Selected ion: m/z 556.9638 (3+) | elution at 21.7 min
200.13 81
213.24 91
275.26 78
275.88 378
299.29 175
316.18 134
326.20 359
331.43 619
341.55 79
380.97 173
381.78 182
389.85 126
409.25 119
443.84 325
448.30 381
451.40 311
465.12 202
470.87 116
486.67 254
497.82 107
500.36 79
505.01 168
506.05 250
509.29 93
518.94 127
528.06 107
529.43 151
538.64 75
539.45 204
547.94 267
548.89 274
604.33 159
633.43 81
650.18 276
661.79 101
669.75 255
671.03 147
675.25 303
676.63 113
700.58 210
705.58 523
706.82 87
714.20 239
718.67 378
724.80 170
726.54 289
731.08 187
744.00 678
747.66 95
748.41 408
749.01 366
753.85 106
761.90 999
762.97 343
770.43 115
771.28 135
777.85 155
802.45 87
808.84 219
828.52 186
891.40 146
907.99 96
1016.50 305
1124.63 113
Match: LREEFSEQYRALK
Assignment confidence: 99%
PTMs: none | Chemical formula: C74H117N21O23 | Calculated monoisotopic mass: 1667.8631 Da | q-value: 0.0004 | Source protein: Formate acetyltransferase (C8U37_10827, A0A2T5IKY9)
Fragment ions:
- b12++, 761.90
- b11++, 705.58
- b5+, 675.25
- y5+, 650.18
- b10++, 669.75
- y11++, 700.58
- b6++, 381.78
- b7+, 891.40
- y6++, 389.85
- y8++, 497.82
- b4+, 528.06
- b3++, 200.13

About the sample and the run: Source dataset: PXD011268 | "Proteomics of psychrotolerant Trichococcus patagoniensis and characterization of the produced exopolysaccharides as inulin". The sample analysed here came from Trichococcus patagoniensis. The protease used was trypsin. Fragmentation was carried out by CID, with LTQ Orbitrap as the instrument. The fragment scans are low resolution (about ±0.5 m/z).